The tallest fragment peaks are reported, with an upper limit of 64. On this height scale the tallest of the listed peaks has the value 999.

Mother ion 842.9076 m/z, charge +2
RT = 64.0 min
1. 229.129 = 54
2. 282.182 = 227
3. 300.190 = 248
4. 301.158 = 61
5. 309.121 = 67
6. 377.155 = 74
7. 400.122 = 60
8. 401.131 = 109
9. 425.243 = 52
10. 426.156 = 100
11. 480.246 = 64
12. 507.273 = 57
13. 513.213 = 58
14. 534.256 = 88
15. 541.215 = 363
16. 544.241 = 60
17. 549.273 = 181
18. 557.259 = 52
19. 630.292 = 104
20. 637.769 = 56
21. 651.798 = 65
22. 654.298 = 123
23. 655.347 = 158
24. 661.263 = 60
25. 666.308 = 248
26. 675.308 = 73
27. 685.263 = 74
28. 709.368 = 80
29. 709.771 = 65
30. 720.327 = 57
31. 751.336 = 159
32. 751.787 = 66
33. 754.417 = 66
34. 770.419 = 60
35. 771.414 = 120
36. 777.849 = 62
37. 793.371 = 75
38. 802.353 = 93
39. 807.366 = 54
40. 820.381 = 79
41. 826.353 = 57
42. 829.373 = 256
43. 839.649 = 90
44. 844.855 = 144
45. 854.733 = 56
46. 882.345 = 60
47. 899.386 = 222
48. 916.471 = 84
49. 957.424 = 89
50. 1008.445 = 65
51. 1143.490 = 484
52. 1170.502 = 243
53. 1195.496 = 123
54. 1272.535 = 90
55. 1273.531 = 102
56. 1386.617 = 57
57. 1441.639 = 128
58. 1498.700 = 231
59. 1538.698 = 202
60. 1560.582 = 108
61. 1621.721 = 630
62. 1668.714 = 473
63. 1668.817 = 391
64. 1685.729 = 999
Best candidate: VSLLEGEQYGEEFGK (99%)
PTMs: none; Error: +0.9 ppm; Explained intensity: 25%; Cleavages seen: 10 of 14; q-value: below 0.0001; Neutral mass: 1683.801 Da
Annotation:
282.182	b3-H2O
300.190	b3
480.246	y4
666.308	y6
793.371	y14(2+)
829.373	y7
957.424	y8
1143.490	y10
1272.535	y11
1273.531	y11 M+1
1498.700	y13
1538.698	b14

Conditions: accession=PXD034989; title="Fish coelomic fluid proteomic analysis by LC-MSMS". The enzyme used for digestion was trypsin. Analysis was carried out on timsTOF Pro.